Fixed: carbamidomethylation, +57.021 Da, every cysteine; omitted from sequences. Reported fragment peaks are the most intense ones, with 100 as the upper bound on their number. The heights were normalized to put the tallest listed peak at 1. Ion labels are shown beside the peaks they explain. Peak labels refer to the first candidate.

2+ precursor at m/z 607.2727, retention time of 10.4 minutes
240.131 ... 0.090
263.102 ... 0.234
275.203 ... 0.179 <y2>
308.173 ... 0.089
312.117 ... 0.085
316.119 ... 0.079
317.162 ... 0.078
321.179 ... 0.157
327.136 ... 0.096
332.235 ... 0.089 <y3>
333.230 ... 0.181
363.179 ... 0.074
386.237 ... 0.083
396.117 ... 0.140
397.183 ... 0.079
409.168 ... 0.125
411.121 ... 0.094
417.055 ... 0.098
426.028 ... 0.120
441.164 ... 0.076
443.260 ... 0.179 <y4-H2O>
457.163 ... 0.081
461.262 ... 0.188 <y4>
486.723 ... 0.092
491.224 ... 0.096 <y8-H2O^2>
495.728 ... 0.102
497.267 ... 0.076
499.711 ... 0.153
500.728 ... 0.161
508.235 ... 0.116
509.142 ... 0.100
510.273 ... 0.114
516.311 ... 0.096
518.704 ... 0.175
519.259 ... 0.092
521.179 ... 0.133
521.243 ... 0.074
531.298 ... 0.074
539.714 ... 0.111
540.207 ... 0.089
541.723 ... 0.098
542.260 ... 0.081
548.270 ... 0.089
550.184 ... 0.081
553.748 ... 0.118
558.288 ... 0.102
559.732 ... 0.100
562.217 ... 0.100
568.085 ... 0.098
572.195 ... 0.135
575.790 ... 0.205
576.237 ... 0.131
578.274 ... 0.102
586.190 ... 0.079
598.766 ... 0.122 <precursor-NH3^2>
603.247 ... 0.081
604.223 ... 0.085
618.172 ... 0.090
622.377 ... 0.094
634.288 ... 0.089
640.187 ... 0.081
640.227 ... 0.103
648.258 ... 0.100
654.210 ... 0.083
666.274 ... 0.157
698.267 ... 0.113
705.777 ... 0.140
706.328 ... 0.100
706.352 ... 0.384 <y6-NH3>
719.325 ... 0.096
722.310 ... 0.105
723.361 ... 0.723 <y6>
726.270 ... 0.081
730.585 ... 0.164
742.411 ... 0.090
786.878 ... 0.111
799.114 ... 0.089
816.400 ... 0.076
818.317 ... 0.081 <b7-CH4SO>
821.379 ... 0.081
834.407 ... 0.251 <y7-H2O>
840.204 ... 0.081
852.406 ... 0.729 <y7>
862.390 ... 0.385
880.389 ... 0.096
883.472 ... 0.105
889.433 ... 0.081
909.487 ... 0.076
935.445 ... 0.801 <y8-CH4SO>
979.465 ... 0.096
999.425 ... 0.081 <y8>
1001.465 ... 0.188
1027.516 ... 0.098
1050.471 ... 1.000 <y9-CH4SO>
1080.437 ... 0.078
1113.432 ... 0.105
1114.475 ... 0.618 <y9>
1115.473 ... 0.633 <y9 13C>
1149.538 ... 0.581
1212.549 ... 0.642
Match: VDM(+15.99)EDFEGKK (almost certain, 98%)
Elemental formula: C51H80N12O20S
Theoretical neutral mass: 1212.5333 Da
Precursor error: -2.0 ppm
Explained intensity: 38%
Bond coverage: 7 of 9
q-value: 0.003
Residues whose order the peaks leave open: D5-F6

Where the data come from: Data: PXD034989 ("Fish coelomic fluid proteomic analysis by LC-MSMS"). Protein digestion was performed with trypsin. MS instrument: timsTOF Pro.